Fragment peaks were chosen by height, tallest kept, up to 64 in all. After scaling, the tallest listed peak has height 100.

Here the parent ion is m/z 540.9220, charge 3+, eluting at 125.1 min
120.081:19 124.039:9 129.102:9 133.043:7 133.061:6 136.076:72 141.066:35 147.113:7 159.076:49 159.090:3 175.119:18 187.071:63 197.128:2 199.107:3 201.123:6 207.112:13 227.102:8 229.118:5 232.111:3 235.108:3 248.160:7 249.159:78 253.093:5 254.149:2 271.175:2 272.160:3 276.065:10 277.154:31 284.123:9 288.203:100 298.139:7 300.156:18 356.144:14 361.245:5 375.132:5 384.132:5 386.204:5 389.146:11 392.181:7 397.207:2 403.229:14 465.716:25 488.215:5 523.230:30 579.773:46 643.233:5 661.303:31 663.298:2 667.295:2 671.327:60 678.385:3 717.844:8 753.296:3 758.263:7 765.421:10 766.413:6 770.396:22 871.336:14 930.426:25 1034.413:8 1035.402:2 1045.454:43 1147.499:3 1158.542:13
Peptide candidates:
#1 GELYLDC(cam)VMHDLR	almost certain
Molecular formula: C69H109N19O22S2 | Monoisotopic mass: 1619.7436 Da | Precursor mass error: +0.4 ppm | Explained intensity: 78% | From protein: 116 kDa U5 small nuclear ribonucleoprotein component (EFTUD2, Q15029) | Location: 633-645 | Protein's organism: Homo sapiens | Measured neutral mass: 1619.744 Da | Order taken from the database: G1-E2, M9-H10
Ion assignments:
175.119 y1
288.203 y2
403.229 y3
671.327 y5
770.396 y6
930.426 y7
465.716 y7^2
1045.454 y8
523.230 y8^2
1158.542 y9
579.773 y9^2
661.303 y10^2
717.844 y11^2
187.071 b2
300.156 b3
271.175 y2-17
386.204 y3-17
159.076 a2
272.160 a3
201.123 int(LD-28)
229.118 int(LD)
249.159 int(LY-28)
253.093 int(HD)
276.065 int(DC(cam))
277.154 int(LY)
375.132 int(DC(cam)V)
384.132 int(MHD)
389.146 int(LDC(cam))
392.181 int(YLD)
488.215 int(LDC(cam)V)
133.043 imm(C(cam))
136.076 imm(Y)

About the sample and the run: Sample: Homo sapiens. Recorded for this sample: strain: K562; treatment: none (nuclear proteome); extract: nuclear extract, FASP digest; method: label-free, SAX fractionation; fraction: SAX pH 3. The method of fragmentation was HCD.